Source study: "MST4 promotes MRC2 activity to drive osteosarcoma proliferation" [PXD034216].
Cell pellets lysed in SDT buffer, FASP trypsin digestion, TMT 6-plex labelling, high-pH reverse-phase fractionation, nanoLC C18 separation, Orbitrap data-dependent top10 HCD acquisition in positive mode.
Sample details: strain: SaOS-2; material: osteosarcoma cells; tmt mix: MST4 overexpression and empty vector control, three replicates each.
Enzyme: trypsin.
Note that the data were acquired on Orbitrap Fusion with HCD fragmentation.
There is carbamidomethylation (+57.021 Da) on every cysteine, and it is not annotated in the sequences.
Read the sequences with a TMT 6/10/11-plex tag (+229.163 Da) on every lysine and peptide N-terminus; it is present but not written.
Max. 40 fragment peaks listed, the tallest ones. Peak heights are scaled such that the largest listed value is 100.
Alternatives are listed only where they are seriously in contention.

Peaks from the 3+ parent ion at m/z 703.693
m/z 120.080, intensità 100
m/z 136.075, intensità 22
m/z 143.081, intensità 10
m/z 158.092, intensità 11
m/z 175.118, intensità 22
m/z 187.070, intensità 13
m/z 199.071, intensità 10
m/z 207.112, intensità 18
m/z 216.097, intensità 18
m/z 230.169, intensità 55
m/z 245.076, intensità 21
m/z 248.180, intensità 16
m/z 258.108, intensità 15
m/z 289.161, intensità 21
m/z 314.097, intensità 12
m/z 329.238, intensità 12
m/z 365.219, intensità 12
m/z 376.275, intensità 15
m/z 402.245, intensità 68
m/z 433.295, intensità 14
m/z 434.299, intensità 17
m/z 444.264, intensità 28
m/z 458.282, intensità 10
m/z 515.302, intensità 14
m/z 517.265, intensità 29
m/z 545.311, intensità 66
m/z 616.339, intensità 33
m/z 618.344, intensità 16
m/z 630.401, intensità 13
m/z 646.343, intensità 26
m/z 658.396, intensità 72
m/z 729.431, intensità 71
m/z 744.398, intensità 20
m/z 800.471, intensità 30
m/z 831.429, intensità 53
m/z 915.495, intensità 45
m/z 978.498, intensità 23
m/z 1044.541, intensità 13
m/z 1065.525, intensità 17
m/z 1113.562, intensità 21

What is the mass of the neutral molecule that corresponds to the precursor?
Taking the proton mass 1.00728 off the m/z and then multiplying by 3 gives 2108.057 Da.

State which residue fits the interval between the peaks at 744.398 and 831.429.
Gap 87.031: serine (S), residue mass 87.032.

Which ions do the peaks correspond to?
imm F (120.080) | int(AA) (143.081) | y_1-NH3 (158.092) | y_1 (175.118) | int(AD) (187.070) | int(SQ) (216.097) | cleaved tag (230.169) | int(DE) (245.076) | int(AAD) (258.108) | y_3 (289.161) | b_1 (329.238) | y_4 (402.245) | b_2 (444.264) | b_3 (545.311) | y_6 (616.339) | a_4 (630.401) | b_4 (658.396) | b_5 (729.431) | y_7 (744.398) | b_6 (800.471) | y_8 (831.429) | b_7 (915.495) | y_9 (978.498) | b_8 (1044.541) | y_10 (1065.525) | b_9-H2O (1113.562)

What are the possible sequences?
VDTIAADESFSQVDLGGR
Confidence in the match: secure, 99%

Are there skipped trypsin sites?
None present.

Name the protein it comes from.
Ephrin type-B receptor 2 (EPHB2, P29323), residues 138 to 155.